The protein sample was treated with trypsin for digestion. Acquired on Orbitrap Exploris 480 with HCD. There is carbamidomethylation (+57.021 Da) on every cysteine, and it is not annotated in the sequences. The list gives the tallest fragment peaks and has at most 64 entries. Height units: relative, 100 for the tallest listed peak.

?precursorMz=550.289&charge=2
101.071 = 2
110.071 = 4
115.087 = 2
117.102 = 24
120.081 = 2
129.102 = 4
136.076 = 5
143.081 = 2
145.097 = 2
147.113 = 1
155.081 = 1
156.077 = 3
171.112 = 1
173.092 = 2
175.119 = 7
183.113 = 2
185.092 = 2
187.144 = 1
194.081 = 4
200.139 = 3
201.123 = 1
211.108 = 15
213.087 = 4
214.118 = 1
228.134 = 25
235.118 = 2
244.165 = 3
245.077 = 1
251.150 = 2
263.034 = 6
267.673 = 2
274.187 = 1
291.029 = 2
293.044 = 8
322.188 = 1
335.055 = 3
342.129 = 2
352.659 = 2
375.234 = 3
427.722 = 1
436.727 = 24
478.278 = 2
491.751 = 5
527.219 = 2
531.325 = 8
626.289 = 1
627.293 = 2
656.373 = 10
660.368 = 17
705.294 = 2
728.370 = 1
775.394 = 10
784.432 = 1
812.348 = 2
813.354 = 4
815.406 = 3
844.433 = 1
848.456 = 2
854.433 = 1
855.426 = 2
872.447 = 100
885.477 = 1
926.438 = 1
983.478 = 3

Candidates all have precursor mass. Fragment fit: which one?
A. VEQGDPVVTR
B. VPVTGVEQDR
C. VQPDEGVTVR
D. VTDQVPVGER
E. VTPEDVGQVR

Answer: C

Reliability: 99%
Peak identities: imm. Q (101.071) | y1 (175.119) | internal VT-H2O (183.113) | internal PD-CO (185.092) | a2 (200.139) | internal VT (201.123) | b2-NH3 (211.108) | internal PD (213.087) | b2 (228.134) | internal DE (245.077) | y2 (274.187) | internal PDE (342.129) | y3 (375.234) | y8-H2O(2+) (427.722) | y8(2+) (436.727) | y9-H2O(2+) (491.751) | y5 (531.325) | y6 (660.368) | y7 (775.394) | y8-H2O (854.433) | y8-NH3 (855.426) | y8 (872.447) | y9-NH3 (983.478)